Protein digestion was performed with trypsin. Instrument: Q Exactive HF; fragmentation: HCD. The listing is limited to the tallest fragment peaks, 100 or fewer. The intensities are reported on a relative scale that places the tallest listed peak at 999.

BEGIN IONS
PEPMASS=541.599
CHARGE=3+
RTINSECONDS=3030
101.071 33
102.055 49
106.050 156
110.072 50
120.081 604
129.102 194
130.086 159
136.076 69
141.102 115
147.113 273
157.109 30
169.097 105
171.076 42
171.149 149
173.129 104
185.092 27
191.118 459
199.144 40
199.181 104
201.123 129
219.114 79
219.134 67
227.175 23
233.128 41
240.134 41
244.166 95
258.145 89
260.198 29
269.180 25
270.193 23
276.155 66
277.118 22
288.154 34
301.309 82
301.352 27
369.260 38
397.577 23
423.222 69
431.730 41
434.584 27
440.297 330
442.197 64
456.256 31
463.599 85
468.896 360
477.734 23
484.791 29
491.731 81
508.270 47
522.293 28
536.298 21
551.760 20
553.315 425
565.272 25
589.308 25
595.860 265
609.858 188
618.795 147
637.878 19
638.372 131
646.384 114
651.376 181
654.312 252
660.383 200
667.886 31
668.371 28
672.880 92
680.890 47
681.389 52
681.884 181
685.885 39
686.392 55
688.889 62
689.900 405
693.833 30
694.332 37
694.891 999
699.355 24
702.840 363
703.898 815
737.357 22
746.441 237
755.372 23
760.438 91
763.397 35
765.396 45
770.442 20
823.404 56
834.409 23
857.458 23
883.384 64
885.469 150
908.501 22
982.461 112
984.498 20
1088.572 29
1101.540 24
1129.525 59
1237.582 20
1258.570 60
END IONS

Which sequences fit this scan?
AFPAANERDEVFEK
Reliability: secure, 99%

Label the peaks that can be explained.
ion	m/z
imm E	102.06
imm F	120.08
y(1)-H2O	129.10
y(1)-NH3	130.09
y(1)	147.11
a(2)	191.12
b(2)	219.11
int(PAA)	240.13
y(2)-H2O	258.15
y(2)	276.16
y(3)	423.22
y(12)+++	468.90
y(4)	522.29
y(10)++	618.80
y(11)++	654.31
y(12)-H2O++	693.83
y(12)-NH3++	694.33
y(12)++	702.84